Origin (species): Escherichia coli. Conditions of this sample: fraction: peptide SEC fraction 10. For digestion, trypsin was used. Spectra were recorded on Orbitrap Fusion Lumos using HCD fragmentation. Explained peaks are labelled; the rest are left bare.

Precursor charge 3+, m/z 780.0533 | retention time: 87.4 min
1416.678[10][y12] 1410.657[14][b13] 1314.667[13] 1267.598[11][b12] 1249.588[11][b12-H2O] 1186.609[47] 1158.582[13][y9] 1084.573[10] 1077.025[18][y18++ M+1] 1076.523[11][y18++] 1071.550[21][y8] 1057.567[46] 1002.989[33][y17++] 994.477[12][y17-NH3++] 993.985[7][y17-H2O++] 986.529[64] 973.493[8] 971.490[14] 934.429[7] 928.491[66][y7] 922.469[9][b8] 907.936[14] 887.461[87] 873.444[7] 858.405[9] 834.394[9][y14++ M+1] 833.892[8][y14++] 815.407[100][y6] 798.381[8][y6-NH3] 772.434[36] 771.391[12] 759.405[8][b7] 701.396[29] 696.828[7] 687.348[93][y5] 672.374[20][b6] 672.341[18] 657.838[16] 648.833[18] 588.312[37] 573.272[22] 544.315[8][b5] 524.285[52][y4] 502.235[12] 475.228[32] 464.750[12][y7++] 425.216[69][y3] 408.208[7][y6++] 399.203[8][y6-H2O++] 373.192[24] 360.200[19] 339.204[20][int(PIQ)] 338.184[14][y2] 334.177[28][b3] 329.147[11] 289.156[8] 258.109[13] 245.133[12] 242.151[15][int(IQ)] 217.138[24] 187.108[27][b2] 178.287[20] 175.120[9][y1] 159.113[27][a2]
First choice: SVFPIQSYSGNSE[+14.0157]LQYVSYR
Estimated probability: 90%
Elemental formula: C106H156N26O34; Calculated mass: 2337.1277 Da; Precursor mass error: +4.4 ppm; Matched intensity: 53%; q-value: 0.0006; Precursor neutral mass: 2337.138 Da; Residues whose order the peaks leave open: S1-V2, P4-I5, S9-N11